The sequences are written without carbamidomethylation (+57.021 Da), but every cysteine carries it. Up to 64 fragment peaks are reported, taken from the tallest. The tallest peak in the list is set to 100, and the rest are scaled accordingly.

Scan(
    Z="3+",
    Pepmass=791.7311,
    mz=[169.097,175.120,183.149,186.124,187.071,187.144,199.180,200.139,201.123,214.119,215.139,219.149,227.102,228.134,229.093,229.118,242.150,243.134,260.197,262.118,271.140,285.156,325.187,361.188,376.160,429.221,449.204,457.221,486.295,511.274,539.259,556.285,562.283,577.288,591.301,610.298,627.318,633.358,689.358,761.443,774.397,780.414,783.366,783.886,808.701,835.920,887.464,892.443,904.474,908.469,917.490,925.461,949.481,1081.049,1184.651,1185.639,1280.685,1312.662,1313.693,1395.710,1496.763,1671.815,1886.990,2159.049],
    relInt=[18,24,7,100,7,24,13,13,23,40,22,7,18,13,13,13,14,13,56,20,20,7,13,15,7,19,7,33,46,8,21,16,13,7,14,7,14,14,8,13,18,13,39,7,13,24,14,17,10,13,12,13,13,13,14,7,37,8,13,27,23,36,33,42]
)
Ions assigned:
260.197	y2
917.490	y8
1184.651	y11
1313.693	y12
780.414	y14++
887.464	y16++
1886.990	y17
1395.710	y13-NH3
Peptide call: GAGDGELDVFVEGPLGEEKVDIK [90%]
Elemental formula: C104H165N25O38; Calculated mass: 2372.1747 Da; Precursor error: -1.4 ppm; Source protein: Calponin-homology (CH) domain-containing protein (NEMVEDRAFT_v1g239614, A7RNL3); Position in protein: 938-960; Species: Nematostella vectensis

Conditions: The sample is from Nematostella vectensis. The peptides result from digestion with trypsin. The instrument used was Q Exactive. Fragment m/z values are singly charged equivalents where a charge could be assigned, and as recorded otherwise.